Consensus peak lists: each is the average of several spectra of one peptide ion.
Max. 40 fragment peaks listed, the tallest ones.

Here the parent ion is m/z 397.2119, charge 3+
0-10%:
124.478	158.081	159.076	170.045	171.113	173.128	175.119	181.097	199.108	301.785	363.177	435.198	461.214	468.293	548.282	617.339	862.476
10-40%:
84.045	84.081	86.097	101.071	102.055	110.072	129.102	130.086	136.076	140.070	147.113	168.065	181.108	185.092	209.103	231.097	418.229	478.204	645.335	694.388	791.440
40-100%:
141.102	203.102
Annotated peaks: 147.113 = y1, 468.293 = y4, 694.388 = y6, 791.440 = y7, 862.476 = y8, 231.097 = b2, 129.102 = y1-H2O, 130.086 = y1-NH3, 203.102 = a2, 435.198 = internal PEHA, 461.214 = internal PPEH, 548.282 = internal PEHAI, 645.335 = internal PPEHAI, 84.045 = imm. E-H2O, 84.081 = imm. K-NH3, 86.097 = imm. L/I, 102.055 = imm. E, 110.072 = imm. H
Peptide call: TEPAPPEHAIK (0.99)
Elemental formula: C53H84N14O17 | Matched intensity: 54% | Protein match: Cell division activator CedA (cedA, P0AE60) | Residues whose order the peaks leave open: T1-E2, P6-E7, H8-I10

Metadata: The sample analysed here came from Escherichia coli. Peptide fragmentation: HCD.